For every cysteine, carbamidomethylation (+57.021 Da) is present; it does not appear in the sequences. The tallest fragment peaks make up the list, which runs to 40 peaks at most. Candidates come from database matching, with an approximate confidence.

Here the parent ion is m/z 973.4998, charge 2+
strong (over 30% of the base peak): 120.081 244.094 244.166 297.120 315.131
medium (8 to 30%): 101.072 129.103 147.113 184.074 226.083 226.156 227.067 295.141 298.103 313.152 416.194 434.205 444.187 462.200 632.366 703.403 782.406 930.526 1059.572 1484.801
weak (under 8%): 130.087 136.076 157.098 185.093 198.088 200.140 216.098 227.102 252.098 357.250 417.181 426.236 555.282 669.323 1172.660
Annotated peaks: 147.11 is y1 +K, 244.17 is y2 +P, 357.25 is y3 +L, 632.37 is y6 +SST, 703.40 is y7 +A, 930.53 is y9 +NL, 1059.57 is y10 +E, 1172.66 is y11 +L, 1484.80 is y14 +PSQ, 244.09 is b2 +QD, 315.13 is b3 +A, 462.20 is b4 +F, 129.10 is y1-H2O, 130.09 is y1-NH3, 226.16 is y2-H2O, 226.08 is b2-H2O, 227.07 is b2-NH3, 297.12 is b3-H2O, 298.10 is b3-NH3, 444.19 is b4-H2O, 101.07 is a1, 216.10 is a2, 434.21 is a4, 157.10 is int PS-CO, 185.09 is int PS, 295.14 is int PSQ-H2O, 313.15 is int PSQ, 426.24 is int PSQL, 555.28 is int PSQLE, 669.32 is int PSQLEN, 120.08 is immonium F
Best hit: QDAFPSQLENLASSTLPK, 99%
Formula: C85H136N22O30
Calculated mass: 1944.9793 Da
Precursor error: +3.0 ppm
Explained intensity: 89%
Bond coverage: 11 of 17
From protein: Homoaconitase, mitochondrial (lys-4, Q870W1)
Position in protein: 51-68
Taxon: Neurospora crassa
Specificity: one end was not made by the enzyme

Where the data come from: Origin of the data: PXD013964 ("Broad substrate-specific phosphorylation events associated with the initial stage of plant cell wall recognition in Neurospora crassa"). Taxonomy: Neurospora crassa. Sample conditions: strain: FGSC 2489; genotype: wild type; medium: Vogel's salts, pre-grown on 2% sucrose; treatment: D-xylose; dose: 2 mM; time: 2 minute. Enzyme: trypsin. What were the spectra measured on? Q Exactive.